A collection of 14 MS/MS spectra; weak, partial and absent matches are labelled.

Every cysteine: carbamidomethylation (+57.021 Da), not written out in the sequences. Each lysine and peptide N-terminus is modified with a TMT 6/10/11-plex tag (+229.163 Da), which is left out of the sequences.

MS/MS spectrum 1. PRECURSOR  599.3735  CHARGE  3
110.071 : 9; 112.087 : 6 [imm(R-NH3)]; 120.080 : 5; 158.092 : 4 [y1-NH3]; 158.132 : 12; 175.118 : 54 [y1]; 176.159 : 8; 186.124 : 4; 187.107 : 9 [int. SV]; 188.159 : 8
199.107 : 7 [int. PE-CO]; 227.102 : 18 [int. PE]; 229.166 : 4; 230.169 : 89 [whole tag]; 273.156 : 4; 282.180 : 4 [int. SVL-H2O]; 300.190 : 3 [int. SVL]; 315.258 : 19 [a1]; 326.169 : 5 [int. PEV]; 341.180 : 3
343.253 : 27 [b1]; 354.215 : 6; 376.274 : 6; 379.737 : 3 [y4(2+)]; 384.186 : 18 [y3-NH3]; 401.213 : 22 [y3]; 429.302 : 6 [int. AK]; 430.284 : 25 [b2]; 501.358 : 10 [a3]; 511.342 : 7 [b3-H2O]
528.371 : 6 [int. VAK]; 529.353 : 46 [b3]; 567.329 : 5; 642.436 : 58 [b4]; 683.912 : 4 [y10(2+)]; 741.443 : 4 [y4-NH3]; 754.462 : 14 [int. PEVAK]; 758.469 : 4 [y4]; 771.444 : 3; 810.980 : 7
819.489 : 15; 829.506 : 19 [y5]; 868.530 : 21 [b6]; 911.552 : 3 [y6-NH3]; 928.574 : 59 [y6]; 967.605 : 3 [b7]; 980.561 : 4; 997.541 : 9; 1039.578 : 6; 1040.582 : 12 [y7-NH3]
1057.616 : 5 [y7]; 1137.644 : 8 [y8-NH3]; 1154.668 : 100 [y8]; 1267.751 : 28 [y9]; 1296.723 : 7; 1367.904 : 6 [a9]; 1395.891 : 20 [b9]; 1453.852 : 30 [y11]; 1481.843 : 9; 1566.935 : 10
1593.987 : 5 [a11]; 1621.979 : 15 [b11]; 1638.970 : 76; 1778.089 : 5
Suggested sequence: ISVLPEVAKPER (0.99)
PTMs: only the fixed ones | Precursor error: +0.8 ppm | Species: Nematostella vectensis | Precursor neutral mass: 1795.099 Da | Order taken from the database: P10-E11

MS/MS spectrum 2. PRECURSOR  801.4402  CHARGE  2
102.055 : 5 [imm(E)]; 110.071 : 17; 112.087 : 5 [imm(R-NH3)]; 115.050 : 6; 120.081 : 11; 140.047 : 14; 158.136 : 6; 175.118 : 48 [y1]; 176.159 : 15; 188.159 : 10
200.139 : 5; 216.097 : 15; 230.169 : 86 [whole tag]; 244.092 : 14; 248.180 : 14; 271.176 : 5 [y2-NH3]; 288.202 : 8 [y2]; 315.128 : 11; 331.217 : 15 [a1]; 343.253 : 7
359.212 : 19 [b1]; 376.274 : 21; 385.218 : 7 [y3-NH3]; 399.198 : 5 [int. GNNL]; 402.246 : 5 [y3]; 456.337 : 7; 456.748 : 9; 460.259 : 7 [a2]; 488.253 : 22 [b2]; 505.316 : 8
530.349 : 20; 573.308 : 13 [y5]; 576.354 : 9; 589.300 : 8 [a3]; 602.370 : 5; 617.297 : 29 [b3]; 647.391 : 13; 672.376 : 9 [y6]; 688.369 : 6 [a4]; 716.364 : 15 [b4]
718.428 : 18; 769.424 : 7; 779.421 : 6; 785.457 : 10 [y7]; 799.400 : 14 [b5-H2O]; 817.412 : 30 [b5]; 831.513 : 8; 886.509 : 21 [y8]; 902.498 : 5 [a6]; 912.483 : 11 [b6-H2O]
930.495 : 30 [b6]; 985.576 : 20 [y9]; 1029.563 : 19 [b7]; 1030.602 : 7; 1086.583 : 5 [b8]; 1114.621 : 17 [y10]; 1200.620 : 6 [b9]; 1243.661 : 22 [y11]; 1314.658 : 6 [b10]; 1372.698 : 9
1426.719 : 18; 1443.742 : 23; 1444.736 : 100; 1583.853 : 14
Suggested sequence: EEEVTLVGNNLR (0.99)
PTMs: only the fixed ones | Precursor error: +2.2 ppm | Species: Nematostella vectensis | Precursor neutral mass: 1600.866 Da | Order taken from the database: none

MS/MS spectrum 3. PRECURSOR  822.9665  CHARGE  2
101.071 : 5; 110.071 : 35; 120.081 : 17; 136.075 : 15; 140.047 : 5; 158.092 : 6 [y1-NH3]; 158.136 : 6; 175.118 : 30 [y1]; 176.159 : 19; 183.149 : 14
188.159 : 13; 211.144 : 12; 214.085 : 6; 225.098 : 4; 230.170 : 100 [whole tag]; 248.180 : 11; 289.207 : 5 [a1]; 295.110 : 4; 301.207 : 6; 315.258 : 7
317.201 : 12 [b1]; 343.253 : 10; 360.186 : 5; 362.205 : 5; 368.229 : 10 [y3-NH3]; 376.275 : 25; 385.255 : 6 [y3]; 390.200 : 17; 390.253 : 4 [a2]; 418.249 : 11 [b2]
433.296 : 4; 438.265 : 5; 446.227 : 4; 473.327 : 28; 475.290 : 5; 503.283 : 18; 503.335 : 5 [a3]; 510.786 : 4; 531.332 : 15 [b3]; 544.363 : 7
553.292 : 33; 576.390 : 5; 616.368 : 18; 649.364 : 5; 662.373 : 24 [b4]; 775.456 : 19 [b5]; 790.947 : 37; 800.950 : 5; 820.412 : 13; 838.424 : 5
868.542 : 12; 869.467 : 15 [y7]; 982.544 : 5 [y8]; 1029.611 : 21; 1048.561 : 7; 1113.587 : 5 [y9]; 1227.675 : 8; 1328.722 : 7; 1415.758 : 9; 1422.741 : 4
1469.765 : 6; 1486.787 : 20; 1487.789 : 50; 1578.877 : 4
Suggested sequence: STLMLPINCPLR as its M+1 isotope (0.99)
PTMs: only the fixed ones | Species: Nematostella vectensis | Precursor neutral mass: 1643.918 Da (M+1 peak) | Order taken from the database: P6-C9, P10-L11

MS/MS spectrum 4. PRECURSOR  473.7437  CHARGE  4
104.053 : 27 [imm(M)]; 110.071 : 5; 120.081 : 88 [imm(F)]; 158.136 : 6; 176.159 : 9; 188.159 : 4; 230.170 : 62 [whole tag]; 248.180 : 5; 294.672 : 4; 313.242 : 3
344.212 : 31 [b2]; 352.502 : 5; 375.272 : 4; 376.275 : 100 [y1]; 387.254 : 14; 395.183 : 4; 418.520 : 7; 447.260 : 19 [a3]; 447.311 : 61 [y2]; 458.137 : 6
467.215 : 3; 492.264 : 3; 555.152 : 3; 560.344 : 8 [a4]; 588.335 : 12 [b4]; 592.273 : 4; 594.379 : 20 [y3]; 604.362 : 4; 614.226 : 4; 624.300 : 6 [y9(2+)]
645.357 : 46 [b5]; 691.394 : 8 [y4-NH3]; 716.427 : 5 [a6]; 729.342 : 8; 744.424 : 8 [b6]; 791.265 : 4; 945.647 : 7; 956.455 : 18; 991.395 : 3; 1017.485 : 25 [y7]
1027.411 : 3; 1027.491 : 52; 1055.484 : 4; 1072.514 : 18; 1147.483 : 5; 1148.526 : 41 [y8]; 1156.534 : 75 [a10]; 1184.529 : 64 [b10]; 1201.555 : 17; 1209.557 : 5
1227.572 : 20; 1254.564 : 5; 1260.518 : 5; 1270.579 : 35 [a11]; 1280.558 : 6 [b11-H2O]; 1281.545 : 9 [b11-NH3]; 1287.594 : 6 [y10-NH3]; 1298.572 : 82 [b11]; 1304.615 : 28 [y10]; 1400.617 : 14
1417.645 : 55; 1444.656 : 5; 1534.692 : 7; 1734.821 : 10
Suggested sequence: GGMLGVMAAENFAK + a calcium ion in place of two protons (+37.947 Da) (site open) (0.90)
Precursor neutral mass: 1890.946 Da

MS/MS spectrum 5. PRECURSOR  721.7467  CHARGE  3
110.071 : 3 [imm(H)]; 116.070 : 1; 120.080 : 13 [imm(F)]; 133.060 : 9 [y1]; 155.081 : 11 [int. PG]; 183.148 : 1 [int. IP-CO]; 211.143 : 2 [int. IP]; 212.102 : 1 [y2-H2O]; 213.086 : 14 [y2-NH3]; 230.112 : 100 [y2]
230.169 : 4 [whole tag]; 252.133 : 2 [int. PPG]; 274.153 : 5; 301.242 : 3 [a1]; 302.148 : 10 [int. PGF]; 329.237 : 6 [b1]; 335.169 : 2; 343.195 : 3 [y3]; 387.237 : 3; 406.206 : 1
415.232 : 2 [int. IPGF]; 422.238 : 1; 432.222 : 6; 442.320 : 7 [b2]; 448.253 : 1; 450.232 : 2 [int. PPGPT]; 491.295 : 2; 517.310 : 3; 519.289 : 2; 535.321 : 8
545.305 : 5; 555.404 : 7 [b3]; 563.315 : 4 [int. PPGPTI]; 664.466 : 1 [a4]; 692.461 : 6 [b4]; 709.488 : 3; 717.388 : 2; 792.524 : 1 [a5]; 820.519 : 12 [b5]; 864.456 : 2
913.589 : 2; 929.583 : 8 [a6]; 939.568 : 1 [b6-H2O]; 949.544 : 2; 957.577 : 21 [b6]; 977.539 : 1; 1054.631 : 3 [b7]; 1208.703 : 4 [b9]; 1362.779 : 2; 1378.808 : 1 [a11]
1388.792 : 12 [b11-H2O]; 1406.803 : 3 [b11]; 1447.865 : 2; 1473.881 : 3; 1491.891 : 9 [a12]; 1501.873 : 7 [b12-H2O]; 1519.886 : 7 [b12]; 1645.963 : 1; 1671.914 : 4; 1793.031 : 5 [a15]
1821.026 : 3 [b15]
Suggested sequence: VILHQHPPGPTIPGFLPN (0.99)
PTMs: only the fixed ones | Precursor error: -1.0 ppm | Species: Nematostella vectensis | Precursor neutral mass: 2162.218 Da | Order taken from the database: P8-G9, P10-T11, P13-F15

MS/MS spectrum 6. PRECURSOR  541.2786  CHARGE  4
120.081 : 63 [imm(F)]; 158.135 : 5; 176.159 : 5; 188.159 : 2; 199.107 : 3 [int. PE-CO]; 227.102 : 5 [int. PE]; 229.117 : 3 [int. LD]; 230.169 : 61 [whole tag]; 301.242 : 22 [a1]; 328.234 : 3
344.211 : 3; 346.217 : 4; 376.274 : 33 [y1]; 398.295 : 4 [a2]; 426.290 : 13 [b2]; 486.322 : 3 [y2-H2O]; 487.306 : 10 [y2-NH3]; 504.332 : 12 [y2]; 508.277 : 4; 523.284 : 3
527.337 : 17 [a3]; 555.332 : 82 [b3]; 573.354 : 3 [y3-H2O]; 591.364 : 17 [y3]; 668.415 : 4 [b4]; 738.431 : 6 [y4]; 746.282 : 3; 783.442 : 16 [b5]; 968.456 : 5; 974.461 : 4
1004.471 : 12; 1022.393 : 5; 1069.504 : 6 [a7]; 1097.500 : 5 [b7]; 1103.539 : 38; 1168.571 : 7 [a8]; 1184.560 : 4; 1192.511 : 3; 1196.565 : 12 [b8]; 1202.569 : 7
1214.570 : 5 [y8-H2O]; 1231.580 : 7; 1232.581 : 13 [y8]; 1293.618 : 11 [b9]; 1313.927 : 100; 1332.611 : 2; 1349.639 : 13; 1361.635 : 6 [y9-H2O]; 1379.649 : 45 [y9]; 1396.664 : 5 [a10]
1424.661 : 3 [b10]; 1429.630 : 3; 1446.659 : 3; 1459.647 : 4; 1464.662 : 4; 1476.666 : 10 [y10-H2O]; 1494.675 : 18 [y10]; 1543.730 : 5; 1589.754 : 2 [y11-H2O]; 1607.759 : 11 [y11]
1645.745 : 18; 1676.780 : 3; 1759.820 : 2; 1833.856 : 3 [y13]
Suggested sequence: VPELDFEVPMFSQK + a calcium ion in place of two protons (+37.947 Da) (site open) (0.90)
Species: Nematostella vectensis | Precursor neutral mass: 2161.085 Da

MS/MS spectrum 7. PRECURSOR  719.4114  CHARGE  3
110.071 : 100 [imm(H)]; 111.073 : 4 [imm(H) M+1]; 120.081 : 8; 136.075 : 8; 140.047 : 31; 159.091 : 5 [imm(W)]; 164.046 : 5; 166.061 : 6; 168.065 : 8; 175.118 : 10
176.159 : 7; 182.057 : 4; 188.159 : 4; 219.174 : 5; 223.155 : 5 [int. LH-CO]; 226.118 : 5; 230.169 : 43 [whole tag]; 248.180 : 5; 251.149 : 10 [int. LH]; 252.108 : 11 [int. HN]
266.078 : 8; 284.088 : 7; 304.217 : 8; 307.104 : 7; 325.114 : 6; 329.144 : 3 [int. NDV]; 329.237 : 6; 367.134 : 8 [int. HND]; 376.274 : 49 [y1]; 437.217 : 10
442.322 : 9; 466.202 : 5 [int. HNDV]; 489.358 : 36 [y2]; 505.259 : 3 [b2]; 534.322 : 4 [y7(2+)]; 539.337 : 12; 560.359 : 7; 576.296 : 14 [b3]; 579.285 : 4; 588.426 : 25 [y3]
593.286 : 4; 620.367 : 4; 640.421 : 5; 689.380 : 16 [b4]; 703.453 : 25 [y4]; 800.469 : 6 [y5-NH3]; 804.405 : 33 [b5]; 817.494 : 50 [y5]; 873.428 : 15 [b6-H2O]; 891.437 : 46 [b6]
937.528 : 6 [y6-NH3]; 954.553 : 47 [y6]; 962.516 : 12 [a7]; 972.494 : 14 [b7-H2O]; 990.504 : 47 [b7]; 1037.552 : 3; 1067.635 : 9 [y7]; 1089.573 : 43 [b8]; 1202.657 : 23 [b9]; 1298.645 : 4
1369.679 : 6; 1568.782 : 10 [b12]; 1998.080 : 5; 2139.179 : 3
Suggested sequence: GW[+31.9898]ALDSVVLHNDVIK (0.90)
PTMs: dioxidation on W2 | Precursor error: +3.7 ppm | Precursor neutral mass: 2155.212 Da | Order taken from the database: G1-W2

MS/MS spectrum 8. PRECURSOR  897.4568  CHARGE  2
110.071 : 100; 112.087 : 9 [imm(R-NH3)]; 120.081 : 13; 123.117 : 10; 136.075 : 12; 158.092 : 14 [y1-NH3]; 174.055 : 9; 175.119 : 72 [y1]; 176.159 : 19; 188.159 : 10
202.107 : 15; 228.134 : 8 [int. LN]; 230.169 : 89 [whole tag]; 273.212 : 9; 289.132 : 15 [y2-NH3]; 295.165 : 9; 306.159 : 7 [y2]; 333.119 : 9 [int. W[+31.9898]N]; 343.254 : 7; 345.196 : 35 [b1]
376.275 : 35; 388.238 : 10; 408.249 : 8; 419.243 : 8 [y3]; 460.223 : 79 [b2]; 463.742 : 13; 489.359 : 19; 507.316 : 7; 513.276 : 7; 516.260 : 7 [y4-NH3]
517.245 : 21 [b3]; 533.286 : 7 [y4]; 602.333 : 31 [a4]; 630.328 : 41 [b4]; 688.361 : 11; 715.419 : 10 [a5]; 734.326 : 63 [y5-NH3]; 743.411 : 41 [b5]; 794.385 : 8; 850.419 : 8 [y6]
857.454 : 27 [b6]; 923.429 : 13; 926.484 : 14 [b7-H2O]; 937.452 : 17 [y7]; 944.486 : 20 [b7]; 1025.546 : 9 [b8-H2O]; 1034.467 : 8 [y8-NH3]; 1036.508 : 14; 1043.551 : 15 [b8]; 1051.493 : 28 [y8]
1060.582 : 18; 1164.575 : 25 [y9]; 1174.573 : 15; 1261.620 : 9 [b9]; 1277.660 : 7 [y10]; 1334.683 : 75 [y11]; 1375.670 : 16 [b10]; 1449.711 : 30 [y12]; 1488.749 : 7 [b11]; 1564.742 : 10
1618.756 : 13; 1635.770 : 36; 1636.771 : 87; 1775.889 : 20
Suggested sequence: DDGLLNSVW[+31.9898]NLMR (0.90)
PTMs: dioxidation on W9 | Precursor error: +0.5 ppm | Species: Nematostella vectensis | Precursor neutral mass: 1792.899 Da | Order taken from the database: none

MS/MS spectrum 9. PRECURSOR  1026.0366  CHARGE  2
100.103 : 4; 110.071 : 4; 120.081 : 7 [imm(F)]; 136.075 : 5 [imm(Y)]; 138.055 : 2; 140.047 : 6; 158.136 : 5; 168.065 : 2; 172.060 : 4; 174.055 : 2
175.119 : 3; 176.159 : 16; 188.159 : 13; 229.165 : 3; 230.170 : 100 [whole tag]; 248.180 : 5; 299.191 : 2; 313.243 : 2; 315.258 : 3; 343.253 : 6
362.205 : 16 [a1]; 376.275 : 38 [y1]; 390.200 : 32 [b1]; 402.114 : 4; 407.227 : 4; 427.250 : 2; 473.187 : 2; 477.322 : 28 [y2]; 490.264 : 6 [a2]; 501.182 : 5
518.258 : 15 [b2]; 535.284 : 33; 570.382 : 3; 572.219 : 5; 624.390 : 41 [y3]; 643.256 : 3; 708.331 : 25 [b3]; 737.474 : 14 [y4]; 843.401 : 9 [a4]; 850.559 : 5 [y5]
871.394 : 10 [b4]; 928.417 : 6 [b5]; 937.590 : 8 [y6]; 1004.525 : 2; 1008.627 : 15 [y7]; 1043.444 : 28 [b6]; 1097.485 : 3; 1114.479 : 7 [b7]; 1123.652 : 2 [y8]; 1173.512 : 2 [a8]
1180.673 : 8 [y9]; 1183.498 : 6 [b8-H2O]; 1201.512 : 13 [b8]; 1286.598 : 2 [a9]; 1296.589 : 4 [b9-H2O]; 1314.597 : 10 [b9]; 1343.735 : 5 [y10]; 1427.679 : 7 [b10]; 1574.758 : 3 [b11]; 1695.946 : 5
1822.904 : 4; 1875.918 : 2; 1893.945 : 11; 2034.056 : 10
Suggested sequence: CQW[+3.9949]YGDASLIFTK (0.90)
PTMs: oxidation to kynurenine on W3 | Precursor error: -0.6 ppm | Species: Nematostella vectensis | Precursor neutral mass: 2050.059 Da | Order taken from the database: none

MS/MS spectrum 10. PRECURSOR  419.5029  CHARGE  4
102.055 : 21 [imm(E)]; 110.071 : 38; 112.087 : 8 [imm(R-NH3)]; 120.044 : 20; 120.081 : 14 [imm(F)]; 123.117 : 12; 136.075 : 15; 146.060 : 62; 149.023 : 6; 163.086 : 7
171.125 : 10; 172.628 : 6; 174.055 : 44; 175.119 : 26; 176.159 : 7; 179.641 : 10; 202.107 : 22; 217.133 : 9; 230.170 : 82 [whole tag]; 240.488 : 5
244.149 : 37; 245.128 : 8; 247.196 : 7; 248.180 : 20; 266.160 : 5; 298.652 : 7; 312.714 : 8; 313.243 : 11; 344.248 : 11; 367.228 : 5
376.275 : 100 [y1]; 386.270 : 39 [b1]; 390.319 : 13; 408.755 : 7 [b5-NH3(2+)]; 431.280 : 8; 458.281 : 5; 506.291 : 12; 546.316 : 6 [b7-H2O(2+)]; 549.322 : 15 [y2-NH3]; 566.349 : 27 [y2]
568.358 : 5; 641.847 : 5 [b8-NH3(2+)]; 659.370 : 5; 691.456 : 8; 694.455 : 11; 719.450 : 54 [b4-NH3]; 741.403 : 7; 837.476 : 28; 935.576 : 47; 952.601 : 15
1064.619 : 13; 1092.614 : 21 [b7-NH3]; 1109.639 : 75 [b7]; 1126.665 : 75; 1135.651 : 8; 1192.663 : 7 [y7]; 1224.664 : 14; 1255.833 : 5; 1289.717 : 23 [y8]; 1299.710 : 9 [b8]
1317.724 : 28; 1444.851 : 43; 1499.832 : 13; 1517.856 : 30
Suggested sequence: RPPRPFEW[+3.9949]K (0.90)
PTMs: oxidation to kynurenine on W8 | Precursor error: +3.2 ppm | Species: Nematostella vectensis | Precursor neutral mass: 1673.982 Da | Order taken from the database: P3-E7

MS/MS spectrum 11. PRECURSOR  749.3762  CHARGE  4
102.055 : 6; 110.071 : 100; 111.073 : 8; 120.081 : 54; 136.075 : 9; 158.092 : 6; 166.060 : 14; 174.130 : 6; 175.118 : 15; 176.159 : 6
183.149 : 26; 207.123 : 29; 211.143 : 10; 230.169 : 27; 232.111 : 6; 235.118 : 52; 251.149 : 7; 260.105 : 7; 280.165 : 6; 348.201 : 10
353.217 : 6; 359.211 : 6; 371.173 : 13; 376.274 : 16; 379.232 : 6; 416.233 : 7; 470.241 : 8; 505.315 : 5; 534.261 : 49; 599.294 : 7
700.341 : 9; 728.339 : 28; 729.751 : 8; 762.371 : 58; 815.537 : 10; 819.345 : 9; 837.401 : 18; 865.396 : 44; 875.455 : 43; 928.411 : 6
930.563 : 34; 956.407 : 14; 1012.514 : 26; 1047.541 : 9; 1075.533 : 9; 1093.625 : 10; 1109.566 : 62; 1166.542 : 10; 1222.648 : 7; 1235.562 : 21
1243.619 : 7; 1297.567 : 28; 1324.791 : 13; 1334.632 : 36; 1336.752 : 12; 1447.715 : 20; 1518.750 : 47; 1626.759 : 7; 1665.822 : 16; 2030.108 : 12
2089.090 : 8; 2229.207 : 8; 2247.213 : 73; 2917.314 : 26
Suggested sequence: unidentified
Precursor neutral mass: 2993.476 Da

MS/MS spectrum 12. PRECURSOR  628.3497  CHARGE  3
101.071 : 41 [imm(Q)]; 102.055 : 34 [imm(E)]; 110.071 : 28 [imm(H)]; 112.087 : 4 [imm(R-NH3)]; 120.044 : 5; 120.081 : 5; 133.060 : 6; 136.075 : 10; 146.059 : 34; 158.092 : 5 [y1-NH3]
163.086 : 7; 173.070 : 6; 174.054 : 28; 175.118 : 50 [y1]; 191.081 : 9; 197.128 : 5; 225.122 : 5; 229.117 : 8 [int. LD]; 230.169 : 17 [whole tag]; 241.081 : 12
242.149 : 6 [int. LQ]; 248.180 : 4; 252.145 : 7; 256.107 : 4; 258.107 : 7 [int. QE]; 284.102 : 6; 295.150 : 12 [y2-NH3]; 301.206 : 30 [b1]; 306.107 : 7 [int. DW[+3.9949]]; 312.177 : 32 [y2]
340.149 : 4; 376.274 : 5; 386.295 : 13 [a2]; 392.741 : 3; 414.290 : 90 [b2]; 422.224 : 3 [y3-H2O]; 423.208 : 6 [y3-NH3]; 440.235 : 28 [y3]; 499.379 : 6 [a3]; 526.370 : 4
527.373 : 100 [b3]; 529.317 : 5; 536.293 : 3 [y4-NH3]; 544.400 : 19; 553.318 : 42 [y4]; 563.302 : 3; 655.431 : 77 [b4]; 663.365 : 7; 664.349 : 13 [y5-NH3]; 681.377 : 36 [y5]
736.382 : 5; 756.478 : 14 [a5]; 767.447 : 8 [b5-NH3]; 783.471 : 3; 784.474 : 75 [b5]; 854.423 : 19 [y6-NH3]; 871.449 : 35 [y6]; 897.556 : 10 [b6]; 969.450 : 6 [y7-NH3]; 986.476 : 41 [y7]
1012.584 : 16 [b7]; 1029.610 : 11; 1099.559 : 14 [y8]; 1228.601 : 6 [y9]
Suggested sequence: AILQELDW[+3.9949]QLQHR (0.90)
PTMs: oxidation to kynurenine on W8 | Precursor error: +0.5 ppm | Species: Nematostella vectensis | Precursor neutral mass: 1882.027 Da | Order taken from the database: none

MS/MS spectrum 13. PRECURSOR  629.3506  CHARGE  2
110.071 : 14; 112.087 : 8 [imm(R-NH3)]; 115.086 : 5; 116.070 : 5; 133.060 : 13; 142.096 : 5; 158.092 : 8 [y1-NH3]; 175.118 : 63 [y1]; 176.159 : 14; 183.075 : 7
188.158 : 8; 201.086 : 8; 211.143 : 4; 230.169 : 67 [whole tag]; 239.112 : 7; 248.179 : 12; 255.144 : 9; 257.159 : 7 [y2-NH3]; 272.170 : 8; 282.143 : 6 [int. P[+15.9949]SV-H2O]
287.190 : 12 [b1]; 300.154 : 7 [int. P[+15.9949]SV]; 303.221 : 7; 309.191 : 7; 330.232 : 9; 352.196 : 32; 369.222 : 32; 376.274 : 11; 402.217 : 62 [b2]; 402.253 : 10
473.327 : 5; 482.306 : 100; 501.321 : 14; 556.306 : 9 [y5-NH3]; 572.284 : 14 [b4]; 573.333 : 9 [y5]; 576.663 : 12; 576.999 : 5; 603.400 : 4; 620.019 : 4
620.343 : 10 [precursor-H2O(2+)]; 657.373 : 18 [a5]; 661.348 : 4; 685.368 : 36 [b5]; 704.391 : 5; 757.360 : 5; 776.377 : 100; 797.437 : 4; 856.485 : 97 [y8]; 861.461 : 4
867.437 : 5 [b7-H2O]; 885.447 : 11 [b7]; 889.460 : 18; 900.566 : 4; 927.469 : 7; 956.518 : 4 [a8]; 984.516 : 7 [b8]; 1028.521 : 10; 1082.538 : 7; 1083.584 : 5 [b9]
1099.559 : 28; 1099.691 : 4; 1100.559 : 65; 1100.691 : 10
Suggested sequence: GDP[+15.9949]GIP[+15.9949]SVVR (0.75) or none of these (0.25)
Precursor neutral mass: 1256.687 Da

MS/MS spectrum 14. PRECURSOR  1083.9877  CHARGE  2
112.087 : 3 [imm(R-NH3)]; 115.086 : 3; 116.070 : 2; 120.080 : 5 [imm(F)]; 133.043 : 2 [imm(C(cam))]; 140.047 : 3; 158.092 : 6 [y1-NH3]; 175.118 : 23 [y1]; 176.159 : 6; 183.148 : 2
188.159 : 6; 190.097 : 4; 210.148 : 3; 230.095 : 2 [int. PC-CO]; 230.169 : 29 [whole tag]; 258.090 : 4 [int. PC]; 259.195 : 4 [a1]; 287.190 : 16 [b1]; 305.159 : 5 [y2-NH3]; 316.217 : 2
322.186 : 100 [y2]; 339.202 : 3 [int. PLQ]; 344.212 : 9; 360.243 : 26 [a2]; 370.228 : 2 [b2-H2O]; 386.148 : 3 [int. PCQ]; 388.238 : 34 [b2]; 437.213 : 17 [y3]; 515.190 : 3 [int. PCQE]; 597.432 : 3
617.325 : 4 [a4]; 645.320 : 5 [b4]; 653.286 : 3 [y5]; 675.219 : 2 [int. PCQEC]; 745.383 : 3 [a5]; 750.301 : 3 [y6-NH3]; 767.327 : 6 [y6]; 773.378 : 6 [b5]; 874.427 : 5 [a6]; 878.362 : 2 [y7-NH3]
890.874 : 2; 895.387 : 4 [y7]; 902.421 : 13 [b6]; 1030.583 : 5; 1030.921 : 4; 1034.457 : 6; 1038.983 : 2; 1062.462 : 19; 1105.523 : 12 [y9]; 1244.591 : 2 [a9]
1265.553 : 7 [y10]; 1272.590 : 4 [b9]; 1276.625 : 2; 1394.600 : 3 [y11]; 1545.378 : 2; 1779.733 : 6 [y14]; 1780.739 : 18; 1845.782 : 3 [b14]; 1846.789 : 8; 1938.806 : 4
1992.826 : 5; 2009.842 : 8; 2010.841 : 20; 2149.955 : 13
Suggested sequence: GTPCQECPLQNTDDFR (0.99)
PTMs: only the fixed ones | Precursor error: -3.0 ppm | Species: Nematostella vectensis | Precursor neutral mass: 2165.961 Da | Order taken from the database: P3-C4, P8-L9, T12-D13

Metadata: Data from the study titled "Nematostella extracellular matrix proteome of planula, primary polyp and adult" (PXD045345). Sample species: Nematostella vectensis. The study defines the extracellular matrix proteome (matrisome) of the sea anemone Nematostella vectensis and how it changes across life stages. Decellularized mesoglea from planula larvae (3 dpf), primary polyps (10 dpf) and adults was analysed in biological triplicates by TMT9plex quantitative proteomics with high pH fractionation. Digestion was done with trypsin. The measurements were made on Q Exactive.